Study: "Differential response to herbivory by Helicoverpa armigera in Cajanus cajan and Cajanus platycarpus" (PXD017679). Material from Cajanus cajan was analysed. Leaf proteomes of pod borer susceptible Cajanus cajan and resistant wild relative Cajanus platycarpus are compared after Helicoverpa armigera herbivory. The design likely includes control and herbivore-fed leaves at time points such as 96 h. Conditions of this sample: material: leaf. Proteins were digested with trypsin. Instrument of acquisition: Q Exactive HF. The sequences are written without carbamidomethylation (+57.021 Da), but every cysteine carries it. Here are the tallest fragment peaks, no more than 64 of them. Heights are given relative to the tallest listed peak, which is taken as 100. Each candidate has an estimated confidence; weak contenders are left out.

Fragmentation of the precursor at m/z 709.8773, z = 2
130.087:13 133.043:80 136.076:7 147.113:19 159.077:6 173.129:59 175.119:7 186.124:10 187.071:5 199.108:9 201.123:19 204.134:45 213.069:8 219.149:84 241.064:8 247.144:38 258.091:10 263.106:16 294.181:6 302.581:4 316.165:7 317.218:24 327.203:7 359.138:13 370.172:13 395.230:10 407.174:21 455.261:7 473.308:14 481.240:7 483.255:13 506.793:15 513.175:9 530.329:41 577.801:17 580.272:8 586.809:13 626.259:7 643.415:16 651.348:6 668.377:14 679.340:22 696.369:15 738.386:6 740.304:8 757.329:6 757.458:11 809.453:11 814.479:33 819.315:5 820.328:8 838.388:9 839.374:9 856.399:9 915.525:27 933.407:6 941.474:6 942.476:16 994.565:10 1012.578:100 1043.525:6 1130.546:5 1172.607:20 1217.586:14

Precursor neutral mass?
1417.740 Da, which is the difference m/z − 1.00728 multiplied by 2.

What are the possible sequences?
FVCPTGNIGGVIGK (99%)

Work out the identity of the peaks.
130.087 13 y1-NH3
133.043 80 Imm-C(cam)
136.076 7 ?
147.113 19 y1
159.077 6 internal TG
173.129 59 ?
175.119 7 ?
186.124 10 y2-H2O
187.071 5 ?
199.108 9 internal PT
201.123 19 ?
204.134 45 y2
213.069 8 ?
219.149 84 a2
241.064 8 ?
247.144 38 b2
258.091 10 internal CP
263.106 16 ?
294.181 6 ?
302.581 4 ?
316.165 7 ?
317.218 24 y3
327.203 7 internal IGGV
359.138 13 internal CPT
370.172 13 internal PTGN
395.230 10 ?
407.174 21 b3
455.261 7 ?
473.308 14 y5
481.240 7 ?
483.255 13 internal PTGNI
506.793 15 y11(2+)
513.175 9 ?
530.329 41 y6
577.801 17 y12-H2O(2+)
580.272 8 ?
586.809 13 y12(2+)
626.259 7 ?
643.415 16 y7
651.348 6 ?
668.377 14 ?
679.340 22 ?
696.369 15 ?
738.386 6 ?
740.304 8 ?
757.329 6 ?
757.458 11 y8
809.453 11 ?
814.479 33 y9
819.315 5 ?
820.328 8 ?
838.388 9 ?
839.374 9 ?
856.399 9 ?
915.525 27 y10
933.407 6 ?
941.474 6 ?
942.476 16 ?
994.565 10 y11-H2O
1012.578 100 y11
1043.525 6 ?
1130.546 5 ?
1172.607 20 y12
1217.586 14 ?

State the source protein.
KH domain-containing protein At4g18375 family (KK1_019251, A0A151TC85), residues 268 to 281.

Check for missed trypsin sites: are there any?
Zero missed sites.